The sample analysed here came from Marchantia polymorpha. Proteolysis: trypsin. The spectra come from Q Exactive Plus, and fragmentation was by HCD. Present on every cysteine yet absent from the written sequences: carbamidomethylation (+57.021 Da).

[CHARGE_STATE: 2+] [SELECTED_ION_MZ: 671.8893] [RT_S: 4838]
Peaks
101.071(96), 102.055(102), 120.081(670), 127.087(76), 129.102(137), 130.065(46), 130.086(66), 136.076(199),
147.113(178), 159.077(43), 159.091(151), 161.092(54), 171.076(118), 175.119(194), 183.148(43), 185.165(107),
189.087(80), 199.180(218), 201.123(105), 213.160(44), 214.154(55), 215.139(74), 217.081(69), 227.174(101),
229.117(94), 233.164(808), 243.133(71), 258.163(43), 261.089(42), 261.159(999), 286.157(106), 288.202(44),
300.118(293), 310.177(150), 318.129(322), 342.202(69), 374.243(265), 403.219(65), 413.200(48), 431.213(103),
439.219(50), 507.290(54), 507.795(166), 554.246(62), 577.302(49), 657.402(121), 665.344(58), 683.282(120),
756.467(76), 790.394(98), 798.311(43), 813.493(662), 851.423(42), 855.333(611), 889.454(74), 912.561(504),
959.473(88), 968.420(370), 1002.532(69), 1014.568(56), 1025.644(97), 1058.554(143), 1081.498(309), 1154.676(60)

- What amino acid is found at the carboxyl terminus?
  Arginine [R].

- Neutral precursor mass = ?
  By the relation M = (m/z − 1.00728) × 2, M is 1341.764 Da.

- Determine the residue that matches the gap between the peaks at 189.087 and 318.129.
  For a gap of 129.042, the match is glutamate (E), with residue mass 129.043.

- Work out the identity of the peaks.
  175.119,y1 +R
288.202,y2 +L
657.402,y5 +QQL
756.467,y6 +V
813.493,y7 +G
912.561,y8 +V
1025.644,y9 +I
1154.676,y10 +E
189.087,b2 +TS
318.129,b3 +E
431.213,b4 +I
171.076,b2-H2O
300.118,b3-H2O
413.200,b4-H2O
161.092,a2
403.219,a4
342.202,internal EIV
101.071,Imm-Q
102.055,Imm-E

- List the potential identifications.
  TSEIVGVQQLLR
Estimated confidence: firm
Other contenders: nothing close